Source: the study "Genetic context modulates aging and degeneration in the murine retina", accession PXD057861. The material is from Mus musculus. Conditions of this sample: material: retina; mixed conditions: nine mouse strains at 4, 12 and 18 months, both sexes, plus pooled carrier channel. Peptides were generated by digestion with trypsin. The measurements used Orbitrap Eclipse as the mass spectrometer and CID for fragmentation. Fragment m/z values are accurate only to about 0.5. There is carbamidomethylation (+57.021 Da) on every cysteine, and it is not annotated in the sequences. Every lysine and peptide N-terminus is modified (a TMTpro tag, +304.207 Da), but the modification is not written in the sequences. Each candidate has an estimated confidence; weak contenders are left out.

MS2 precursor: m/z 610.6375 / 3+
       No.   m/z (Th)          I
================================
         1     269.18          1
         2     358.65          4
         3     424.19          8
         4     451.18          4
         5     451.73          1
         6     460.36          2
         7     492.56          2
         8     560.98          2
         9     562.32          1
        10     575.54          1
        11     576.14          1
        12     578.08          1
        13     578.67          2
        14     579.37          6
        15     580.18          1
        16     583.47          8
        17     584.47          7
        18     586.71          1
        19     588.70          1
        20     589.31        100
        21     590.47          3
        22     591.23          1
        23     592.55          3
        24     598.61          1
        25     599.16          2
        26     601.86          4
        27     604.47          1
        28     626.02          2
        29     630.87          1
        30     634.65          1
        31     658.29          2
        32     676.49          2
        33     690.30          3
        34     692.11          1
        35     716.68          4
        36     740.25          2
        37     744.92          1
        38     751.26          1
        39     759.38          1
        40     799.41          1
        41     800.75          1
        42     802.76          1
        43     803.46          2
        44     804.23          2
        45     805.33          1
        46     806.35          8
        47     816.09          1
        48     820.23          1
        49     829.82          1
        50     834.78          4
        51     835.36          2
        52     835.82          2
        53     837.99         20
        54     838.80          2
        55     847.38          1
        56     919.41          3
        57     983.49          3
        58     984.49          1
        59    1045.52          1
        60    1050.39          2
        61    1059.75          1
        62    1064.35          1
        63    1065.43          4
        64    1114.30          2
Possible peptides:
1. QCM(ox)QDMHQK (highly likely)
Modifications: oxidation on M3
Calculated mass: 1828.8879 Da
Mass error: +1.5 ppm
Matched intensity: 10%
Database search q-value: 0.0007
Protein's organism: Mus musculus
Order taken from the database: Q1-D5
Matched peaks: 424.19 y4^2 | 579.37 y2 | 451.18 y1 | 983.49 b5 | 1114.30 b6 | 492.56 b5^2 | 580.18 y2+i | 984.49 b5+i